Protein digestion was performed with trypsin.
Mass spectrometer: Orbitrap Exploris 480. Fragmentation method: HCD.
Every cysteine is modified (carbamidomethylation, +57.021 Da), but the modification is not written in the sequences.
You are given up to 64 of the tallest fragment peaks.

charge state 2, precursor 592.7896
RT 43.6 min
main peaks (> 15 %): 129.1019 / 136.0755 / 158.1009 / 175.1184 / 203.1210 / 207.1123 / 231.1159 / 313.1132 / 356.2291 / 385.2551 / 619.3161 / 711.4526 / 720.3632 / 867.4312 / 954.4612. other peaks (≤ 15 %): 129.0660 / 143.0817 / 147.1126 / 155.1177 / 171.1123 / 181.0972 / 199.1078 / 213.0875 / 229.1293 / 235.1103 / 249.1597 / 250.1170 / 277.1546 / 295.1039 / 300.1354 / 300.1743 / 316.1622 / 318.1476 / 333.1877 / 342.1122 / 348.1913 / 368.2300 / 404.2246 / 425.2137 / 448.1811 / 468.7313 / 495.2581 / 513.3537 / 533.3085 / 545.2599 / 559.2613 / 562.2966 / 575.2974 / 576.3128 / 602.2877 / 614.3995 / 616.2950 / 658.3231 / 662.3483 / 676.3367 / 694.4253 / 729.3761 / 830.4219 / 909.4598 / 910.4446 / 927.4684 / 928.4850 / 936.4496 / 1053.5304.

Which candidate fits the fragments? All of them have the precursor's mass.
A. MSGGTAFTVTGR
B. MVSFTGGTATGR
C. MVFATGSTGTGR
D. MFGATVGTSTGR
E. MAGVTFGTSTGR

B, MVSFTGGTATGR.

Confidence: 99%
Fragment annotation: [(175.12, "y1"), (203.12, "a2"), (231.12, "b2"), (300.14, "b3-H2O"), (316.16, "y3-NH3"), (318.15, "b3"), (333.19, "y3"), (404.22, "y4"), (425.21, "y9-H2O^2"), (468.73, "y10-H2O^2"), (562.30, "y6"), (602.29, "y7-NH3"), (619.32, "y7"), (720.36, "y8"), (867.43, "y9"), (936.45, "y10-H2O"), (954.46, "y10"), (1053.53, "y11")]